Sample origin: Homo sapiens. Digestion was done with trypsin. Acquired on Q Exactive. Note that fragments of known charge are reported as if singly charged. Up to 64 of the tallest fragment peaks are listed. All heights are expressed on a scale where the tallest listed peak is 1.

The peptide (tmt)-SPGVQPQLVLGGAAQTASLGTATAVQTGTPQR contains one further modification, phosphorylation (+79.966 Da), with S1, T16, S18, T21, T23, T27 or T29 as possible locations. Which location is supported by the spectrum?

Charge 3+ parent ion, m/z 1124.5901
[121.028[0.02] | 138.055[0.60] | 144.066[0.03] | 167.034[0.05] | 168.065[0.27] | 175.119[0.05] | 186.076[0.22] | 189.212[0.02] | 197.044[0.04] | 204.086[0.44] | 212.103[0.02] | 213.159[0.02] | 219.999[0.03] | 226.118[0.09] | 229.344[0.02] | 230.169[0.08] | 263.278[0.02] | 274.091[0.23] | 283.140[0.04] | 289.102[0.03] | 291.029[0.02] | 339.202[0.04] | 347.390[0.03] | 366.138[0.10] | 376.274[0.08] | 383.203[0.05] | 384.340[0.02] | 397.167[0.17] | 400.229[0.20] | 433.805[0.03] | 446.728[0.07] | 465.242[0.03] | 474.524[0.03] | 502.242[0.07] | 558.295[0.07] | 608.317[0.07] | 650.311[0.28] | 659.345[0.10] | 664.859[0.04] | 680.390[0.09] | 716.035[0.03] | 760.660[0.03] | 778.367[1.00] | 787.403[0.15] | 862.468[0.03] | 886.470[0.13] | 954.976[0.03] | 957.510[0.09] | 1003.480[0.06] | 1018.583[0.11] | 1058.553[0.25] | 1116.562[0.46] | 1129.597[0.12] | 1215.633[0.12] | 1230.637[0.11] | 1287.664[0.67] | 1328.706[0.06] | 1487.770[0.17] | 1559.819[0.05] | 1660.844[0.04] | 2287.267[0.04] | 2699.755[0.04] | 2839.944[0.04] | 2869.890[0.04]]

The ions b4 at 650.311, b5 at 778.367 and b8 at 1116.562 fit S1 and not T16. The ion evidence from b4 at 650.311, b5 at 778.367 and b8 at 1116.562 matches a modified S1 and not a modification on S18. Judged by b5 at 778.367, b8 at 1116.562 and y13 at 1287.664, the fit is to S1 and not to T21. Answer: S1 ((tmt)-S(ph)PGVQPQLVLGGAAQTASLGTATAVQTGTPQR).

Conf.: 99%
Peak annotations:
175.119: y1
400.229: y3
558.295: y5
659.345: y6
787.403: y7
886.470: y8
957.510: y9
1058.553: y10
1129.597: y11
1230.637: y12
1287.664: y13
1487.770: y15
397.167: b1
650.311: b4
778.367: b5
1003.480: b7
1116.562: b8
1215.633: b9
1328.706: b10
383.203: y3-NH3
680.390: b5-H3PO4
1018.583: b8-H3PO4
213.159: internal-LV
226.118: internal-QP
339.202: internal-PQL
230.169: tag ion